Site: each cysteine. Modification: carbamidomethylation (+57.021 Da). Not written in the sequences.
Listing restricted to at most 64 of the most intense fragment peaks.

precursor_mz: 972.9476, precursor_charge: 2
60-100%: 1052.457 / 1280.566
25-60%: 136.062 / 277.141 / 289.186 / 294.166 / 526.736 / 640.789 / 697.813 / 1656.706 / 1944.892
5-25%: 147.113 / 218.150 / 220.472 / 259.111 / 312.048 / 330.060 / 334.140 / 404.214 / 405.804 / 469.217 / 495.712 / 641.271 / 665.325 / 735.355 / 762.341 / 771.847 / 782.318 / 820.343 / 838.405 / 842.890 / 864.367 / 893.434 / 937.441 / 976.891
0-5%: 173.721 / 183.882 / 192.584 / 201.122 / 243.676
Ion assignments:
y1: 147.113
y2-NH3: 201.122
y2: 218.150
b2-NH3: 277.141
y3: 289.186
b2: 294.166
int. FDA: 334.140
y4: 404.214
b8++: 469.217
b9++: 526.736
b11++: 640.789
y6: 665.325
b12++: 697.813
b6: 735.355
y7-H2O: 762.341
b14-NH3++: 820.343
b15++: 864.367
y8: 893.434
b8: 937.441
b9: 1052.457
b11: 1280.566
b14: 1656.706
prec: 1944.892
Best match: HRPETNMADLDNFDAAK
Conf.: 0.99
PTMs: none | Elemental formula: C81H125N25O29S | Monoisotopic mass: 1943.8796 Da | Precursor mass error: +0.6 ppm | Matched intensity: 79% | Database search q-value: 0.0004

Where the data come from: Digestion: trypsin.